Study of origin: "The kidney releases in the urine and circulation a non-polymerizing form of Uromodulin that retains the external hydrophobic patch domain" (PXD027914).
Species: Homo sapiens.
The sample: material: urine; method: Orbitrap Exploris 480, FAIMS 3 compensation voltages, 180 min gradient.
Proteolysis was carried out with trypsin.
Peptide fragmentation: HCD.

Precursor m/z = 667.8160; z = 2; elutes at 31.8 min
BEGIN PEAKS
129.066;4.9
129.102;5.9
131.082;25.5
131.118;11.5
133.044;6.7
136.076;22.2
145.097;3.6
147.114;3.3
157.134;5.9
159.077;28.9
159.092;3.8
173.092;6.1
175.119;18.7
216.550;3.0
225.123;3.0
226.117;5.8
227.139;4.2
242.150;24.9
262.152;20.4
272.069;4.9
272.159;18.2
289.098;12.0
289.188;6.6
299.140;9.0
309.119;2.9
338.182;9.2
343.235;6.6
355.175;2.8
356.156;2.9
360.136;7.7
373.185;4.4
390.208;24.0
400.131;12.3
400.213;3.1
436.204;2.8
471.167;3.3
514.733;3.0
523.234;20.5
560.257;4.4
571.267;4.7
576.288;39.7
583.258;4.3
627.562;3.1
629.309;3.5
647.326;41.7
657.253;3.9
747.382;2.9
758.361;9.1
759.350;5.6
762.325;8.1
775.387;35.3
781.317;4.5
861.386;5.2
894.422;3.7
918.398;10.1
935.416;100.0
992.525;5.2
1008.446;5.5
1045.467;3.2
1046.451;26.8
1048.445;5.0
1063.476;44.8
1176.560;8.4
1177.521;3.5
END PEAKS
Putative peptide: SALQC(cam)QAWQSR (confident, 99%)
Modifications: carbamidomethylation on C5; Elemental formula: C55H87N19O18S; Theoretical neutral mass: 1333.6197 Da; Error: -1.7 ppm; Explained intensity: 72%; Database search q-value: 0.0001; Observed mass: 1333.617 Da; Order taken from the database: S1-A2
Fragment matches: 131.082 (a2); 133.044 (imm. C(cam)); 159.077 (b2); 159.092 (imm. W); 175.119 (y1); 242.150 (int. LQ); 262.152 (y2); 272.159 (b3); 289.098 (int. QC(cam)); 360.136 (int. C(cam)QA); 373.185 (y3-17); 390.208 (y3); 523.234 (y8-18(2+)); 560.257 (b5); 576.288 (y4); 629.309 (y5-18); 647.326 (y5); 758.361 (y6-17); 759.350 (b7); 775.387 (y6); 918.398 (y7-17); 935.416 (y7); 1045.467 (y8-18); 1046.451 (y8-17); 1063.476 (y8); 1176.560 (y9)